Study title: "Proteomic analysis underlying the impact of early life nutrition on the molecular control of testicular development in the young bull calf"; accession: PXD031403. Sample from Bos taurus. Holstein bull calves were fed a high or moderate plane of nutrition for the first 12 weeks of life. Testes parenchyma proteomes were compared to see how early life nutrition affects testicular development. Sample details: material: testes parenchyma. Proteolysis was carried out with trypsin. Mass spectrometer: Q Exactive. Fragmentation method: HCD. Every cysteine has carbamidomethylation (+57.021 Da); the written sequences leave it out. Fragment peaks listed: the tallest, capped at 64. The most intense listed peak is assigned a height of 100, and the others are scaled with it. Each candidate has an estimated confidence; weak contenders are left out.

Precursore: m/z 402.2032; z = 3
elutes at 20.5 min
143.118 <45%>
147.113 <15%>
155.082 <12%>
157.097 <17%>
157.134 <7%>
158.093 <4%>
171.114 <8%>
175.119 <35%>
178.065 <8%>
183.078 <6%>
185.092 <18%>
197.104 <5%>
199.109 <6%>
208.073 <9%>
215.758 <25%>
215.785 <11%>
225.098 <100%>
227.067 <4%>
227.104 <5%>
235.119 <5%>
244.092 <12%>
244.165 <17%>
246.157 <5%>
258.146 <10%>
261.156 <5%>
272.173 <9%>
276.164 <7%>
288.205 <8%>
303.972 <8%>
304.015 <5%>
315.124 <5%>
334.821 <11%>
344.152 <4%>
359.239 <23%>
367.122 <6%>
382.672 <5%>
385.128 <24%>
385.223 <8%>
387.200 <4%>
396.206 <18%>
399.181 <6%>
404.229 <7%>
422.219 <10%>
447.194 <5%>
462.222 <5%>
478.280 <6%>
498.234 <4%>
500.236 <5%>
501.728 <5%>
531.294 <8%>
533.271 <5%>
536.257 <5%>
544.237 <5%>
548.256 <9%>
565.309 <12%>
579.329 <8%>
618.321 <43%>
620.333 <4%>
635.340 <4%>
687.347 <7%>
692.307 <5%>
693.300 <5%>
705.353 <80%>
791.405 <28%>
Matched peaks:
a2: 143.118
y1: 147.113
b2: 171.114
y2: 244.165
a3: 258.146
y7-H2O²⁺: 387.200
y7²⁺: 396.206
y4: 478.280
y5: 565.309
y7: 791.405
Rank 1: GLDQPESPHPK
Conf.: confident
Modifications: none
Elemental formula: C52H81N15O18
Error: -0.5 ppm
Backbone bonds with an ion: 6 of 10
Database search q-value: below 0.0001
Protein's organism: Bos taurus
Neutral mass: 1203.588 Da
Order not shown by the fragments: G1-L2, D3-Q4, P5-E6, P8-H9